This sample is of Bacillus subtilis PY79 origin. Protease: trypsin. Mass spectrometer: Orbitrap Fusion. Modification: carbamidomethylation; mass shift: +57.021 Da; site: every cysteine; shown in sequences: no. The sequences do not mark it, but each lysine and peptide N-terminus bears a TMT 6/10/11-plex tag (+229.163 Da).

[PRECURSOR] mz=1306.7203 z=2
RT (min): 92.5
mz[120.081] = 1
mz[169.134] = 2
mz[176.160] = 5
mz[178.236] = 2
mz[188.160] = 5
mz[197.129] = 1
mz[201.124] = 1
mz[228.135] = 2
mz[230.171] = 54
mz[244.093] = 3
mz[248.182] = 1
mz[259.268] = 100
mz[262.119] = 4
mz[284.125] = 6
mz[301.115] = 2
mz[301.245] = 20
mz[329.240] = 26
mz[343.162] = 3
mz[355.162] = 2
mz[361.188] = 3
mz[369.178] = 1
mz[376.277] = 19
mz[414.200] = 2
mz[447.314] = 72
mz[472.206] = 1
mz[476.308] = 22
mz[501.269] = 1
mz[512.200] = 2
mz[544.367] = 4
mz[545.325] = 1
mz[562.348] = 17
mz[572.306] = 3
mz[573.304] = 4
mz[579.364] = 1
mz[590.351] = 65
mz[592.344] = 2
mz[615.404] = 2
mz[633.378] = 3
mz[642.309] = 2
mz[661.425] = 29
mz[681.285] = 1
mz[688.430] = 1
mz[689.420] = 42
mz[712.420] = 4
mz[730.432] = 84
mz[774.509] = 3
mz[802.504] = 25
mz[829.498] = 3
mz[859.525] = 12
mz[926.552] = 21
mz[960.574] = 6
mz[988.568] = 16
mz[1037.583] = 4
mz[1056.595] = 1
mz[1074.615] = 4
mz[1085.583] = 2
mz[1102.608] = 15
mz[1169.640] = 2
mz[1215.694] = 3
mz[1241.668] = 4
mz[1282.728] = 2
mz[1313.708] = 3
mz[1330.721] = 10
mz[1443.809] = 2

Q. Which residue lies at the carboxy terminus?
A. Lysine, i.e. K.

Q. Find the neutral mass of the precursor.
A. The value is 2611.426 Da, the product of (m/z − 1.00728) and 2.

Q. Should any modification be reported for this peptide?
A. No modification to report.

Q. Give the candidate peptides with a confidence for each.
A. VFNVLGENIDLNEPVPADAK (almost certain)

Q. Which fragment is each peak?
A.
730.432,y5
447.314,y2
590.351,b3
230.171,intact tag
689.420,b4
661.425,a4
329.240,b1
802.504,b5
476.308,b2
926.552,y7
301.245,a1
376.277,y1
988.568,b7
1102.608,b8
859.525,b6
1330.721,b10
284.125,int PAD
960.574,a7
262.119,int FN
1037.583,y8-H2O
712.420,y5-H2O
1074.615,a8
774.509,a5
1313.708,b10-NH3
829.498,y6
633.378,y4
244.093,int EN
361.188,int FNV
1215.694,b9
343.162,int NID
169.134,int PV-CO
1443.809,b11
414.200,int LGEN
1085.583,b8-NH3
228.135,int NI
355.162,int PADA
301.115,int GEN
1169.640,y9
1282.728,y10
120.081,F immonium
472.206,int ENID
197.129,int PV

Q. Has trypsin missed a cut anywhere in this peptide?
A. No.

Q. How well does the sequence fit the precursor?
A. Theory gives m/z 1306.7204; the error is then -0.1 ppm.

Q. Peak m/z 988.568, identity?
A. Ion b7 is the peak at m/z 988.568: the first 7 residues (VFNVLGE), charge 1+.

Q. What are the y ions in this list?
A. y1, y2, y4, y5, y6, y7, y9 and y10.